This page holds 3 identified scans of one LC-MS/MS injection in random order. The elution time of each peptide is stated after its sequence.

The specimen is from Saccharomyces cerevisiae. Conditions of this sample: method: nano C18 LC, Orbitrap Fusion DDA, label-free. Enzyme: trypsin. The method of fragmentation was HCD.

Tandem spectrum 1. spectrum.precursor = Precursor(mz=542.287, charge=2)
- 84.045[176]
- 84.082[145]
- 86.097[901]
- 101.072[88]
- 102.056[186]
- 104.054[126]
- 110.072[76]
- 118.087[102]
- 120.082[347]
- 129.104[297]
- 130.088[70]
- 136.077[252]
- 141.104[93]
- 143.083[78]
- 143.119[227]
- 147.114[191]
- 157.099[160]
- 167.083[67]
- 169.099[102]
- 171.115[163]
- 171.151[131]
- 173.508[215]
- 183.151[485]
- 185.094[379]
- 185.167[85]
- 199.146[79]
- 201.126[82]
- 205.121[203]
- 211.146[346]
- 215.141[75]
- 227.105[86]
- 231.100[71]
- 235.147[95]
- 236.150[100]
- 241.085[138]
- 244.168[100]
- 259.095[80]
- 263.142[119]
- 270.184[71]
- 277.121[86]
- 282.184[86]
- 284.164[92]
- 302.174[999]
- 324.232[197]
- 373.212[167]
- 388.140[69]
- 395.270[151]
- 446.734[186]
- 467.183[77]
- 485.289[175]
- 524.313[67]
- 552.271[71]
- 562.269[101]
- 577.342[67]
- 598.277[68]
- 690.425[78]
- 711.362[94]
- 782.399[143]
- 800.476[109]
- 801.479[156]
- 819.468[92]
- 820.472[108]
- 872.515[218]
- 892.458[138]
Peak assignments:
- 118.09: y1
- 205.12: y2
- 302.17: y3
- 373.21: y4
- 259.10: b2
- 388.14: b3
- 598.28: b5
- 711.36: b6
- 782.40: b7
- 284.16: y3-H2O
- 241.09: b2-H2O
- 467.18: b4-H2O
- 102.06: a1
- 231.10: a2
- 282.18: internal-LAP
- 324.23: internal-PIL
- 395.27: internal-PILA
- 84.05: immonium E-H2O
- 86.10: immonium L/I
Top candidate: EEEPILAPSV
ID confidence: very strong
Alternative assignments: none
Eluted at 19.7 min

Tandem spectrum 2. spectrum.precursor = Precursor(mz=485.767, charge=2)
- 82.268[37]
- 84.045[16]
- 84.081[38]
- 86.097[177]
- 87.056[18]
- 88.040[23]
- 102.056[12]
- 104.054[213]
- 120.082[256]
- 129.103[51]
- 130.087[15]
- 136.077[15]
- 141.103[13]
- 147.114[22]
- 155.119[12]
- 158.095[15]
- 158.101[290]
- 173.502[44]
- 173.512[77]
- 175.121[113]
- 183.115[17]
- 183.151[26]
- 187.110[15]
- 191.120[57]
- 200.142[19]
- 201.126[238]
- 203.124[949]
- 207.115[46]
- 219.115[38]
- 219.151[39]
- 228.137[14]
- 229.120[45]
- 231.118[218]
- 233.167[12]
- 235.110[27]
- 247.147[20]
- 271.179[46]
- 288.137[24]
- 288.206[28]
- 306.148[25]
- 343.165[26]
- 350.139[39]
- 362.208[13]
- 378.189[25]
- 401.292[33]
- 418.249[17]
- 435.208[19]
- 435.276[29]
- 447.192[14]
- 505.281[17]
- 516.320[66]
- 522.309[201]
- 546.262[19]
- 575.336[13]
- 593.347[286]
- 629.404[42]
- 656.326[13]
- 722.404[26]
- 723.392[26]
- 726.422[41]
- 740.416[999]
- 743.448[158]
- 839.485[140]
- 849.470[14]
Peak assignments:
- 175.12: y1
- 288.21: y2
- 435.28: y3
- 522.31: y4
- 593.35: y5
- 740.42: y6
- 839.49: y7
- 231.12: b2
- 378.19: b3
- 158.10: y1-NH3
- 271.18: y2-NH3
- 418.25: y3-NH3
- 505.28: y4-NH3
- 575.34: y5-H2O
- 722.40: y6-H2O
- 723.39: y6-NH3
- 203.12: a2
- 191.12: internal-FA-CO
- 207.12: internal-SF-CO
- 219.12: internal-FA
- 219.15: internal-VF-CO
- 235.11: internal-SF
- 247.15: internal-VF
- 288.14: internal-FAS-H2O
- 306.15: internal-FAS
- 86.10: immonium L/I
- 104.05: immonium M
- 120.08: immonium F
Top candidate: MVFASFIR
ID confidence: very strong
Alternative assignments: none
Eluted at 22.9 min

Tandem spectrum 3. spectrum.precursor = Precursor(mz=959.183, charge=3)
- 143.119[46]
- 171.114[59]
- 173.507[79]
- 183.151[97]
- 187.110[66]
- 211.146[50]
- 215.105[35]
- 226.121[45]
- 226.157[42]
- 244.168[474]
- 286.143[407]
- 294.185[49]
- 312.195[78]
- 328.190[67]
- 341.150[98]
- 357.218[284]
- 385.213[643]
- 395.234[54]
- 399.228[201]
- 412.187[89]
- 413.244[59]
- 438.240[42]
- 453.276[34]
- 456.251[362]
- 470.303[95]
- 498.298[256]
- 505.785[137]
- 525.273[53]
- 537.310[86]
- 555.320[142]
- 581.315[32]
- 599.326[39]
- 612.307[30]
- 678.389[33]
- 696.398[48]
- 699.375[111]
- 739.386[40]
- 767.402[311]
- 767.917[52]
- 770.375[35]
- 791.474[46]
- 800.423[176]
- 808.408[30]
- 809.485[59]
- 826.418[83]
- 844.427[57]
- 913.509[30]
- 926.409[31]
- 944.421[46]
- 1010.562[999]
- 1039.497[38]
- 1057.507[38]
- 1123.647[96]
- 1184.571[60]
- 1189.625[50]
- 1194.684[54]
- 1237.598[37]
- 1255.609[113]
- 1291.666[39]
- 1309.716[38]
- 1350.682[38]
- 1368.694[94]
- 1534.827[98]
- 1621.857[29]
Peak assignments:
- 244.17: y2
- 456.25: y4
- 555.32: y5
- 699.38: y7
- 800.42: y8
- 913.51: y9
- 1010.56: y10
- 505.79: y10++
- 1123.65: y11
- 1194.68: y12
- 1309.72: y13
- 1534.83: y15
- 767.92: y15++
- 1621.86: y16
- 1189.63: y23++
- 171.11: b2
- 286.14: b3
- 385.21: b4
- 498.30: b5
- 696.40: b7
- 809.49: b8
- 226.16: y2-H2O
- 438.24: y4-H2O
- 537.31: y5-H2O
- 678.39: b7-H2O
- 791.47: b8-H2O
- 143.12: a2
- 357.22: a4
- 470.30: a5
- 183.15: internal-IP-CO
- 187.11: internal-SV
- 211.15: internal-IP
- 215.11: internal-VD
- 226.12: internal-PQ
- 294.19: internal-IPT-H2O
- 312.20: internal-IPT
- 328.19: internal-DVI
- 341.15: internal-PQD
- 412.19: internal-PQDA
- 413.24: internal-PTIT
- 525.27: internal-PQDAL
- 599.33: internal-PTITW
Top candidate: AVDVIPTITWGTSPQDALPITGSVPDPK
ID confidence: very strong
Alternative assignments: none
Eluted at 28.9 min